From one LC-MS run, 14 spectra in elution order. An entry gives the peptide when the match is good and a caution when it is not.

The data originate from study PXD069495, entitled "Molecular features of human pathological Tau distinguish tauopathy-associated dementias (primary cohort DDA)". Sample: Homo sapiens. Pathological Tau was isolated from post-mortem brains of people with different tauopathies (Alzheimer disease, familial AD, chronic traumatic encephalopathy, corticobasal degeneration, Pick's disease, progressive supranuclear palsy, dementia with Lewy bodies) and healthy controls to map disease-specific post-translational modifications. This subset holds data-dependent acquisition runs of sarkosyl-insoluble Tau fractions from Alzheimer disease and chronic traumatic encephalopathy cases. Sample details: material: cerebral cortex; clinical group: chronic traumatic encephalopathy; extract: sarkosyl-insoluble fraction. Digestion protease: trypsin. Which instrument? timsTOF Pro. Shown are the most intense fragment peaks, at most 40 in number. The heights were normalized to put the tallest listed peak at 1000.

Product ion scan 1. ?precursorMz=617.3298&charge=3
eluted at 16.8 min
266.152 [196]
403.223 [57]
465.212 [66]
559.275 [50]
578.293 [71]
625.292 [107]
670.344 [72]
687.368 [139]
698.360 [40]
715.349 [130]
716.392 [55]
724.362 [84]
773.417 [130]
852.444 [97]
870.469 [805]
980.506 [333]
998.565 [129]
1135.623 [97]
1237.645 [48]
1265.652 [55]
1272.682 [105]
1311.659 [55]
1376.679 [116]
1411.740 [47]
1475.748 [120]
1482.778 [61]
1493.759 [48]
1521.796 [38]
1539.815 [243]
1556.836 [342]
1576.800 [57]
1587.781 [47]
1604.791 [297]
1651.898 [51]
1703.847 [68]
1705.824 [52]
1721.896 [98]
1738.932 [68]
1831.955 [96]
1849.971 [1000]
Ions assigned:
716.392	y8
773.417	y9 +G
1738.932	y18
1576.800	b17
Match: (pyro)-QPPGHRPAPRGGGGSALVR - low, 55%

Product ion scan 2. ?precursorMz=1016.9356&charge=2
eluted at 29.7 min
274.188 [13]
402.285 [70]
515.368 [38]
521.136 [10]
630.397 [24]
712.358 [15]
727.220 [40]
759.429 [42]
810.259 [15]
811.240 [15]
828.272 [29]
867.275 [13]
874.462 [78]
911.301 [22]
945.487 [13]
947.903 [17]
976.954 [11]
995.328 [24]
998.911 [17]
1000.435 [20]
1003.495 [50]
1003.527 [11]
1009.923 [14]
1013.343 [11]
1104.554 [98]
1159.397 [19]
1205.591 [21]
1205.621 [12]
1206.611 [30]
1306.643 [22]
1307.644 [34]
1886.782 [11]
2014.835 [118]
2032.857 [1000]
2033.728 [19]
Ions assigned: no assignments
Match: no peptide assigned

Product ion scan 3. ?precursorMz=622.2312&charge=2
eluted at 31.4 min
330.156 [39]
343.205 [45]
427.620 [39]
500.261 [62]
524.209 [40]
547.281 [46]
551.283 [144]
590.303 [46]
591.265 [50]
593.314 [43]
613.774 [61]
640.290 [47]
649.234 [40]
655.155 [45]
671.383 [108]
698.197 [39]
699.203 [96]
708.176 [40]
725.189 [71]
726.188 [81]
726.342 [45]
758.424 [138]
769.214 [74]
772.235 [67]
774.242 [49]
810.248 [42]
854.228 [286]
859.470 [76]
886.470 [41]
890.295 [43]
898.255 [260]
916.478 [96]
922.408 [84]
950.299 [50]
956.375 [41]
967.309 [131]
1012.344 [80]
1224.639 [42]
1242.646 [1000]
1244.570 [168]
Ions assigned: no assignments
Match: unidentified

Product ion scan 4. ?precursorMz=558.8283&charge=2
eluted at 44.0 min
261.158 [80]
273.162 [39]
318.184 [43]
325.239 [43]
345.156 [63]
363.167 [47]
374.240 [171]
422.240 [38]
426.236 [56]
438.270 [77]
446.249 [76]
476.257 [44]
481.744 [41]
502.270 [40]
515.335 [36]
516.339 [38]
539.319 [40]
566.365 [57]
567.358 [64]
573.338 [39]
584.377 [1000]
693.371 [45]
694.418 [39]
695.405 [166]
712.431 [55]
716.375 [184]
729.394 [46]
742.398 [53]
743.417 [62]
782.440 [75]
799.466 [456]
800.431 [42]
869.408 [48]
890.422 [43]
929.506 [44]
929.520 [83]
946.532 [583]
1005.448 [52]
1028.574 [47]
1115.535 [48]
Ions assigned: no assignments
Match: no reliable match

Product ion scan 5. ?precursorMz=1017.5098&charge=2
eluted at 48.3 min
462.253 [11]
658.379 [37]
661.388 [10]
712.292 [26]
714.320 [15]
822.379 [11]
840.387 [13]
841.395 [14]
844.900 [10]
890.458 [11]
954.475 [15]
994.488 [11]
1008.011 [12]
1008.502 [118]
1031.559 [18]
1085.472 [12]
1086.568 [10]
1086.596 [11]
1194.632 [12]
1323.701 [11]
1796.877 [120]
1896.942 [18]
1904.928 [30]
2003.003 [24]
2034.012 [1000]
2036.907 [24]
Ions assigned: no assignments
Match: not identified

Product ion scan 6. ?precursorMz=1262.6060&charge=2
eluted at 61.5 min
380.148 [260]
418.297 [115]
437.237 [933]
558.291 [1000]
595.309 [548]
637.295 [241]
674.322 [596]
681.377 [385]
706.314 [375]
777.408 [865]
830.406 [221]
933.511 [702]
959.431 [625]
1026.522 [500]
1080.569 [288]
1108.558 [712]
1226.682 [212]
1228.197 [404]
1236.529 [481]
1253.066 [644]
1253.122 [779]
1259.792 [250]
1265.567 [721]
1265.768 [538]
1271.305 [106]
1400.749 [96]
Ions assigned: no assignments
Match: none found

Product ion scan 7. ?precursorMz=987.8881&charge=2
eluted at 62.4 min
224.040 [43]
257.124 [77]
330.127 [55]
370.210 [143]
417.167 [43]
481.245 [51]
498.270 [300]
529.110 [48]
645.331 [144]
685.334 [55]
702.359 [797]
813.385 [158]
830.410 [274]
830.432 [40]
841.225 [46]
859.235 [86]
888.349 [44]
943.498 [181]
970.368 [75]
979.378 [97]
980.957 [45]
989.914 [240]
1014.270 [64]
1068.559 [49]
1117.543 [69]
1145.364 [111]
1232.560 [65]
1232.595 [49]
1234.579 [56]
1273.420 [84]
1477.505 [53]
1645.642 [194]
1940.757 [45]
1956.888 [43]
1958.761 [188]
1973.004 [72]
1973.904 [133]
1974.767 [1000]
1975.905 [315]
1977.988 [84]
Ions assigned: no assignments
Match: unassigned

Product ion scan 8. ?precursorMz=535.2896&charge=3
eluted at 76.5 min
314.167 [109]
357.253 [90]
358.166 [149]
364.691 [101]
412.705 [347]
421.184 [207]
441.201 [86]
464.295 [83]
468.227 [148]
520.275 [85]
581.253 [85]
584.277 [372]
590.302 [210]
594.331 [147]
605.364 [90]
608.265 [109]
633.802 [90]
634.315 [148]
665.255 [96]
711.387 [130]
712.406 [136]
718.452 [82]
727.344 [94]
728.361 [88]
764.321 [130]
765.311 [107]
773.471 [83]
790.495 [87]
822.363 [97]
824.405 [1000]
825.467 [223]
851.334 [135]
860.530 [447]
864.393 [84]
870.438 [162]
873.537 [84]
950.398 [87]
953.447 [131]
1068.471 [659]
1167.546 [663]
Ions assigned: no assignments
Match: unknown

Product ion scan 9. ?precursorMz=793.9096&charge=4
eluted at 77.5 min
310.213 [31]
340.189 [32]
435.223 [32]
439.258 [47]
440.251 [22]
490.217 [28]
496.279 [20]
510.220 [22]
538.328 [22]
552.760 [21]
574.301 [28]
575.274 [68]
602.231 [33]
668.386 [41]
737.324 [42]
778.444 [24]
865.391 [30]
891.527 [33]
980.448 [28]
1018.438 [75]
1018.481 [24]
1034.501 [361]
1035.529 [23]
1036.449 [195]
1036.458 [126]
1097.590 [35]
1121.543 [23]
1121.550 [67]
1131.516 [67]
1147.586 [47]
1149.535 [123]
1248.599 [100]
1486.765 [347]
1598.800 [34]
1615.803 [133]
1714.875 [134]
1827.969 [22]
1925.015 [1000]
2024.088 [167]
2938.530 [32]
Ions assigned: no assignments
Match: none found

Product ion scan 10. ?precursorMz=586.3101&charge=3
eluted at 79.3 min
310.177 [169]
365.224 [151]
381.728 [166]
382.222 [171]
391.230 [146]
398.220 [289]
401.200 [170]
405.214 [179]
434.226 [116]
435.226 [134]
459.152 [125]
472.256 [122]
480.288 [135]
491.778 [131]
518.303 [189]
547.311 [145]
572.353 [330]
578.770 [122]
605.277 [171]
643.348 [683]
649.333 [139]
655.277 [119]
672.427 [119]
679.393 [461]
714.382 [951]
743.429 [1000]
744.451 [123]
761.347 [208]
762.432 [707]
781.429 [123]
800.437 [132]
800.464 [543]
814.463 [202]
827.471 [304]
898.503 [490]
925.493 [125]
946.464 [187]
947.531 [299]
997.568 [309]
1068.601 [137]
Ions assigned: no assignments
Match: unidentified

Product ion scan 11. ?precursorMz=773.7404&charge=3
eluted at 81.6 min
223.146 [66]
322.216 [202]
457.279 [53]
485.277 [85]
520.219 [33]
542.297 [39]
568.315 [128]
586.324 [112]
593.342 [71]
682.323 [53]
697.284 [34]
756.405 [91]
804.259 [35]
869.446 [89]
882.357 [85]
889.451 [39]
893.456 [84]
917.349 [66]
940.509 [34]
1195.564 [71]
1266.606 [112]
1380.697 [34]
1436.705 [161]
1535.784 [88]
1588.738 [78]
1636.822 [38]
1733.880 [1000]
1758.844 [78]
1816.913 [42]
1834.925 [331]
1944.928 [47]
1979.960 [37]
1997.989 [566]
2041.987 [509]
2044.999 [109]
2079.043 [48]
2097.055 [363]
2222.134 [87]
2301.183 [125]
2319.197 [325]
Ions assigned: no assignments
Match: no peptide assigned
Some peaks fit a peptide that may have been co-isolated: LYPWGIVEVENQAHC(pam)DFVK [z=3] - y5 682.323, y13 1588.738, b14 1636.822, y15 1758.844, y16 1944.928, y17 2041.987

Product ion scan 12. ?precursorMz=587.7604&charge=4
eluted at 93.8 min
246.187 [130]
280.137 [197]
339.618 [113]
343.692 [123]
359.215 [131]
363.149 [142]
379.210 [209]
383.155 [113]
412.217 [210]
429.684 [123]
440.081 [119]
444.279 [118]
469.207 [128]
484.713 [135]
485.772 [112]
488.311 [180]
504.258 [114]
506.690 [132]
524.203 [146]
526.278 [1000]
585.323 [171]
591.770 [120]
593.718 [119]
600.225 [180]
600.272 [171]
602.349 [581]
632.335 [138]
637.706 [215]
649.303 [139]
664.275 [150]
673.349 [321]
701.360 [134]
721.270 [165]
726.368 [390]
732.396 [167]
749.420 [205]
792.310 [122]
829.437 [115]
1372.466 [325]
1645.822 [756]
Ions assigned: no assignments
Match: unknown

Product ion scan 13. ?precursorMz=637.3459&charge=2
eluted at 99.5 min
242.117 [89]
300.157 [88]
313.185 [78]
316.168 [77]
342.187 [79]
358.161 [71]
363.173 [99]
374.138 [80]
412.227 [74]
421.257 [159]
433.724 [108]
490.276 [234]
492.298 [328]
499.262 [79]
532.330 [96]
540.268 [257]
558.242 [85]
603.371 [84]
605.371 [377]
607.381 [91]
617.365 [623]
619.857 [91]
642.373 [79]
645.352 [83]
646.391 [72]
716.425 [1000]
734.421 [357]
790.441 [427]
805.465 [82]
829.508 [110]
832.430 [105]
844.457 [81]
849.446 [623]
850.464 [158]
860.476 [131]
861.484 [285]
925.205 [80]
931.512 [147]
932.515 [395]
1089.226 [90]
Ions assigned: no assignments
Match: no reliable match

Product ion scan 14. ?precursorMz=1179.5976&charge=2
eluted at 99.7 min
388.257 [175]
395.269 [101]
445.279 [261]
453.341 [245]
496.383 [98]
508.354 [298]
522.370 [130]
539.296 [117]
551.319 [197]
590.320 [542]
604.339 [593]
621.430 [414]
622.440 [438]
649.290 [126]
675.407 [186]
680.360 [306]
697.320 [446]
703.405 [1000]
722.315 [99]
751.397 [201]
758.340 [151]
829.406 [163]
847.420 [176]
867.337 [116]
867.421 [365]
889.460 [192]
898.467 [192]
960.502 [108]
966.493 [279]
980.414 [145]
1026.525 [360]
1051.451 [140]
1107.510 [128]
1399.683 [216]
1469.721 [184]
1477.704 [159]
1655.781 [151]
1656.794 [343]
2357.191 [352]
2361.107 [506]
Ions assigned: no assignments
Match: unassigned